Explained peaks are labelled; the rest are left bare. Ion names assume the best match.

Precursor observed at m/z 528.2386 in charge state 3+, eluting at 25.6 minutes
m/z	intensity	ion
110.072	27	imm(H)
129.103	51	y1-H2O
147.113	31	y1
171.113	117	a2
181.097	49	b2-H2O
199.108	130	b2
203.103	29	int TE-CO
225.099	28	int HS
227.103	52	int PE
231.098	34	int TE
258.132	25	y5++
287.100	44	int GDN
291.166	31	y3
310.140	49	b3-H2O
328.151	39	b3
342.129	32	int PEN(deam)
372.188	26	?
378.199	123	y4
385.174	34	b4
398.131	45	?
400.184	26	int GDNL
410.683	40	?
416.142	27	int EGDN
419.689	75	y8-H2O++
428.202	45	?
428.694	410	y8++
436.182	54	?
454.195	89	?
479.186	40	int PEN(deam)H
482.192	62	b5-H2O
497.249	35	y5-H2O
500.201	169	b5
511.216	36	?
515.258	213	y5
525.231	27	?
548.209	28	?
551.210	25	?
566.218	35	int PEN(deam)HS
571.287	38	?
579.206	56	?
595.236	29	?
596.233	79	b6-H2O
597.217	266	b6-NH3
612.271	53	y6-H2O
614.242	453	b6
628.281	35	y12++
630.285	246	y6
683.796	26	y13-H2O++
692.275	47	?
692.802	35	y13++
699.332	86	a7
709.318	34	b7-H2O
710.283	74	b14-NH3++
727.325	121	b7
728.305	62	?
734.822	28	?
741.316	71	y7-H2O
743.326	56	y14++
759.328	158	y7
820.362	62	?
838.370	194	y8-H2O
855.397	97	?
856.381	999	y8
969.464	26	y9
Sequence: PTEGDNLPEN(deam)HSGSK, 99%
Elemental formula: C64H99N19O28
Theoretical neutral mass: 1581.6907 Da
Error: +2.1 ppm
Share of listed intensity explained: 86%
Bond coverage: 13 of 14
Protein match: Alsin (ALS2, Q96Q42)
Organism: Homo sapiens
Observed mass: 1581.694 Da

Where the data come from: Derived from Homo sapiens. Fragmentation technique: HCD.